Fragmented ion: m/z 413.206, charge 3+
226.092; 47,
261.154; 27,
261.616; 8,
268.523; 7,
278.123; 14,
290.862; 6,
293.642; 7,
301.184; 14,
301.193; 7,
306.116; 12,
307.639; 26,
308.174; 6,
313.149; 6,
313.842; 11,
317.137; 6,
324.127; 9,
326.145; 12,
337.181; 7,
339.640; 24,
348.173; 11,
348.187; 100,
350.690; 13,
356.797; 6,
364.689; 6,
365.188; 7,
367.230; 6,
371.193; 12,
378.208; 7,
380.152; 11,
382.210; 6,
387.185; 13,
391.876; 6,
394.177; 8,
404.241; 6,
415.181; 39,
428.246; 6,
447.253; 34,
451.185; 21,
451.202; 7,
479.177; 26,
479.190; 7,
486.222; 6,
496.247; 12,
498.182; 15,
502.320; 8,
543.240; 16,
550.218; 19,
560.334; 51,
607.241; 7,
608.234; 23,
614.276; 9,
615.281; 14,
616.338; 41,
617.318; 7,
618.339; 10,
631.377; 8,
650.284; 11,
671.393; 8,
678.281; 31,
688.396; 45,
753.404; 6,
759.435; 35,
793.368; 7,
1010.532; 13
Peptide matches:
1. HM(+15.99)GHAGAIVSGGK (0.98)
Mods: oxidation on M2; Molecular formula: C51H84N18O16S; Matched intensity: 53%; Bond coverage: 7 of 12; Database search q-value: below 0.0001; Source protein: Succinate--CoA ligase [ADP-forming] subunit alpha (sucD, A0A0H3C3C4); Species: Caulobacter vibrioides; Precursor neutral mass: 1236.596 Da; Stretches of unproven order: H1-H4, G11-K13
Peak identities: y3 = 261.154, y4 = 348.187, y5 = 447.253, y6 = 560.334, y7 = 631.377, y8 = 688.396, y9 = 759.435, b4 = 479.177, b5 = 550.218, b6 = 607.241, b7 = 678.281, b7 2+ = 339.640, b3-CH4SO = 278.123, b4-CH4SO = 415.181, b5-CH4SO = 486.222, b6-CH4SO = 543.240, b7-CH4SO = 614.276, b8-H2O 2+ = 387.185, a4 = 451.185, a7 = 650.284, prec-CH4SO 3+ = 391.876

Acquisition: Sample source (organism): Caulobacter vibrioides NA1000. Sample details: strain: NA1000; medium: PYE. The protease used was trypsin. The mass spectrometer used for acquisition was timsTOF Pro.